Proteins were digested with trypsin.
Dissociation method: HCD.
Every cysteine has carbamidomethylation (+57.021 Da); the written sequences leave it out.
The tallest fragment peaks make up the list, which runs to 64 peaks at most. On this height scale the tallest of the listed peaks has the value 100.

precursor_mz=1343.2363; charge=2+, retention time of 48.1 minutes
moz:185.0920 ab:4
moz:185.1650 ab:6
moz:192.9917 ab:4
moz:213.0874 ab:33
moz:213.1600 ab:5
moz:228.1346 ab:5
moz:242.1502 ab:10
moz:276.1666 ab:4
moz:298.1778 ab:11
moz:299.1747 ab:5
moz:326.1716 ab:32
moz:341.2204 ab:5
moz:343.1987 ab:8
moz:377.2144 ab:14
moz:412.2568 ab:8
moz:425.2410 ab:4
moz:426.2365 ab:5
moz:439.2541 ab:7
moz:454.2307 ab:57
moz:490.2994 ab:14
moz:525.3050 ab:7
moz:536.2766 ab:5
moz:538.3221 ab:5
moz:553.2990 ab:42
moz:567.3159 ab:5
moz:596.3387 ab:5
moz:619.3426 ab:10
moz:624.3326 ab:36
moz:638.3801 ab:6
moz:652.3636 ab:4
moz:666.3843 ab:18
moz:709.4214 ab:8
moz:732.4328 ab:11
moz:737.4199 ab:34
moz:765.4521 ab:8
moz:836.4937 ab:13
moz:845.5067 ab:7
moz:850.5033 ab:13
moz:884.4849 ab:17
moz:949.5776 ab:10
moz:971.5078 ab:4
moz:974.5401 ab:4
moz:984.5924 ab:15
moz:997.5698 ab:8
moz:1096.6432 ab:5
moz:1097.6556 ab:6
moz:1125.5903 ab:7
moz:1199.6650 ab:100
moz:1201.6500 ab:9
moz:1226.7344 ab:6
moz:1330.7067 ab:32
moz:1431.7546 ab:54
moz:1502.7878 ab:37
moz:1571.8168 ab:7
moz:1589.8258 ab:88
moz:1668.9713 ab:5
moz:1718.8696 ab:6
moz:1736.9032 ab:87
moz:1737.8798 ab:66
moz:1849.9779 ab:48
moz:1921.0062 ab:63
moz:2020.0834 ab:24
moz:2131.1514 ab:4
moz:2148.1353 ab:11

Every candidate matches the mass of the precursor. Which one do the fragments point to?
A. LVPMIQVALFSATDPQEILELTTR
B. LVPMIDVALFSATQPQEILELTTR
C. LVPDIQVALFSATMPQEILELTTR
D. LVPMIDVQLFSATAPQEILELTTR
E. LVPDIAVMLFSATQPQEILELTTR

C fits best. Totals of matched b and y ions: 9 for A, 9 for B, 24 for C, 9 for D and 12 for E.

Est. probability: 99%
Interpreted peaks:
y10 1199.6650
y14 1589.8258
y15 1736.9032
y17 1921.0062
int PDIQ 454.2307
y12 1431.7546
y16 1849.9779
int PDIQV 553.2990
y13 1502.7878
int PDIQVA 624.3326
int PD 213.0874
y11 1330.7067
int PDI 326.1716
y18 2020.0834
b6 666.3843
y3 377.2144
y4 490.2994
b8 836.4937
y19 2148.1353
y6 732.4328
b9 949.5776
y5 619.3426
int IQ 242.1502
b7 765.4521
int IQVA 412.2568
y7 845.5067
y14-H2O 1571.8168
a2 185.1650
b10 isotope 1097.6556
y15-H2O 1718.8696
b10 1096.6432
int QV 228.1346
b2 213.1600
b5 538.3221
int QVA 299.1747
int IQV 341.2204
y2 276.1666
int PD-CO 185.0920
b4 425.2410